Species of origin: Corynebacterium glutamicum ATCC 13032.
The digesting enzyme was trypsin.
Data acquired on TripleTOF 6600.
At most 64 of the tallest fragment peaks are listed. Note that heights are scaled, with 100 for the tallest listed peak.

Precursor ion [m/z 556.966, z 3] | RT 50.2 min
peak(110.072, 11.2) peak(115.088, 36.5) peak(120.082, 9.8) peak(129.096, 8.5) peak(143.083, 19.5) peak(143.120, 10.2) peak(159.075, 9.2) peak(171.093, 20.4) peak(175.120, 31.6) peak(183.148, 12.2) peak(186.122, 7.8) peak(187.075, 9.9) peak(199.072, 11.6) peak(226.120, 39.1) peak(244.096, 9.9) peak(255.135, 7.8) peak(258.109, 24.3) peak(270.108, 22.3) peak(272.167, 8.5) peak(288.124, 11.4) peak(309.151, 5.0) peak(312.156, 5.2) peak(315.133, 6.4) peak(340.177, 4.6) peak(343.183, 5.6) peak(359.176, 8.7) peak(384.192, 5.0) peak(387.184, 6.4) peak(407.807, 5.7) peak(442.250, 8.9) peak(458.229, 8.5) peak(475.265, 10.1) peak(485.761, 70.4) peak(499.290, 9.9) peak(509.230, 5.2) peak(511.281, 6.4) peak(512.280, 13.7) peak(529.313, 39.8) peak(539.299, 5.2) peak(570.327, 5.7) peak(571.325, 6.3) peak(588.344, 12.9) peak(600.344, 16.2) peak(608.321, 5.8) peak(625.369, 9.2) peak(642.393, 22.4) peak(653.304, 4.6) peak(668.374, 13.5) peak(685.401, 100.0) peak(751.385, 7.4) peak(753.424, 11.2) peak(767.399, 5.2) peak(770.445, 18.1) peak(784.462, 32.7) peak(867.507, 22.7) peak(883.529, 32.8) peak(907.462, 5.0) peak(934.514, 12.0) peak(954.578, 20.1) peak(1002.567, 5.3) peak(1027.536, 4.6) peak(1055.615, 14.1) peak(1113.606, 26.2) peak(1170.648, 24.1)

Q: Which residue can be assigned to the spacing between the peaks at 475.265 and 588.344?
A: Here the gap is 113.079, a match for leucine or isoleucine (L/I) with its residue mass of 113.084.

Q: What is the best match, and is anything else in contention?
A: AADAGIDTAVVPLGKDR
Confidence: 99%
Lower-ranked matches: nothing close

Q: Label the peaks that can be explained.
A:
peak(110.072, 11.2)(?) peak(115.088, 36.5)(a2) peak(120.082, 9.8)(?) peak(129.096, 8.5)(?) peak(143.083, 19.5)(b2) peak(143.120, 10.2)(?) peak(159.075, 9.2)(?) peak(171.093, 20.4)(?) peak(175.120, 31.6)(y1) peak(183.148, 12.2)(?) peak(186.122, 7.8)(?) peak(187.075, 9.9)(?) peak(199.072, 11.6)(?) peak(226.120, 39.1)(?) peak(244.096, 9.9)(?) peak(255.135, 7.8)(?) peak(258.109, 24.3)(b3) peak(270.108, 22.3)(?) peak(272.167, 8.5)(?) peak(288.124, 11.4)(?) peak(309.151, 5.0)(?) peak(312.156, 5.2)(?) peak(315.133, 6.4)(int(ADAG)) peak(340.177, 4.6)(?) peak(343.183, 5.6)(?) peak(359.176, 8.7)(?) peak(384.192, 5.0)(?) peak(387.184, 6.4)(?) peak(407.807, 5.7)(?) peak(442.250, 8.9)(?) peak(458.229, 8.5)(y4-NH3) peak(475.265, 10.1)(y4) peak(485.761, 70.4)(?) peak(499.290, 9.9)(?) peak(509.230, 5.2)(?) peak(511.281, 6.4)(?) peak(512.280, 13.7)(?) peak(529.313, 39.8)(?) peak(539.299, 5.2)(?) peak(570.327, 5.7)(y5-H2O) peak(571.325, 6.3)(y5-NH3) peak(588.344, 12.9)(y5) peak(600.344, 16.2)(?) peak(608.321, 5.8)(?) peak(625.369, 9.2)(?) peak(642.393, 22.4)(?) peak(653.304, 4.6)(?) peak(668.374, 13.5)(y6-NH3) peak(685.401, 100.0)(y6) peak(751.385, 7.4)(?) peak(753.424, 11.2)(?) peak(767.399, 5.2)(?) peak(770.445, 18.1)(?) peak(784.462, 32.7)(y7) peak(867.507, 22.7)(?) peak(883.529, 32.8)(y8) peak(907.462, 5.0)(?) peak(934.514, 12.0)(?) peak(954.578, 20.1)(y9) peak(1002.567, 5.3)(?) peak(1027.536, 4.6)(?) peak(1055.615, 14.1)(y10) peak(1113.606, 26.2)(?) peak(1170.648, 24.1)(y11)

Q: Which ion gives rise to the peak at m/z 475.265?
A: It is y4 at m/z 475.265: the last 4 residues (GKDR), charge 1+.

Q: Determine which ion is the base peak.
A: m/z 685.401 represents y6, namely the last 6 residues (PLGKDR), charge 1+.

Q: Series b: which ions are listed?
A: b2 and b3.